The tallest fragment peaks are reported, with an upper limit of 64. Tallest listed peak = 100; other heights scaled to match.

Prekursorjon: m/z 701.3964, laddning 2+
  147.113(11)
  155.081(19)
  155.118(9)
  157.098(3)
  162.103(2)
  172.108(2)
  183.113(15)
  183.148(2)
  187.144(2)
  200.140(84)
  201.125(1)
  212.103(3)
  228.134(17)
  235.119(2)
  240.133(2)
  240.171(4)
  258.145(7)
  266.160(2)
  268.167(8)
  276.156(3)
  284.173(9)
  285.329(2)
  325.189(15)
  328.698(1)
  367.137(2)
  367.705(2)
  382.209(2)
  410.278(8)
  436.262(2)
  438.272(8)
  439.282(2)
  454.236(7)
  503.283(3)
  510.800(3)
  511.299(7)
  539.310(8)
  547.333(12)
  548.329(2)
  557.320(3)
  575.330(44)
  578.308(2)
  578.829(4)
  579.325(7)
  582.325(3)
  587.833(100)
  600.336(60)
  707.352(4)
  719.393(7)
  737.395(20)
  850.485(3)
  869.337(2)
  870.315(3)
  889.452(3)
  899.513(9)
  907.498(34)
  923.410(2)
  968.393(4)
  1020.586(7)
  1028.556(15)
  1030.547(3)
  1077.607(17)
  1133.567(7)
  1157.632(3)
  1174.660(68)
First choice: NLPGIGLHPNLEK
Certainty: 0.99
Modified residues: none
Molecular formula: C63H104N18O18
Monoisotopic mass: 1400.7776 Da
Error: +0.5 ppm
Intensity explained: 80%
Precursor neutral mass: 1400.778 Da
Order taken from the database: N1-L2, N10-L11
Fragment matches: 587.833 (y11++) | 200.140 (a2) | 1174.660 (y11) | 600.336 (y5) | 575.330 (internal-PGIGLH) | 907.498 (y8) | 737.395 (y6) | 155.081 (internal-PG) | 1077.607 (y10) | 228.134 (b2) | 325.189 (b3) | 147.113 (y1) | 899.513 (b9) | 268.167 (internal-LPG) | 438.272 (internal-PGIGL) | 539.310 (y10++) | 258.145 (y2-H2O) | 1020.586 (y9) | 579.325 (y11-NH3++) | 719.393 (y6-H2O) | 578.829 (y11-H2O++) | 510.800 (y9++) | 850.485 (y7) | 276.156 (y2) | 1157.632 (y11-NH3) | 582.325 (y5-H2O) | 212.103 (internal-PN) | 503.283 (y4) | 382.209 (b4) | 235.119 (internal-HP)

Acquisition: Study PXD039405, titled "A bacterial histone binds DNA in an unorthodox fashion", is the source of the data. Conditions of this sample: organism: Bdellovibrio bacteriovorus; material: cells; extract: whole cell extract; method: Q Exactive, HCD, 120 min gradient. Enzymatic digestion was performed using trypsin. The data were collected using HCD fragmentation.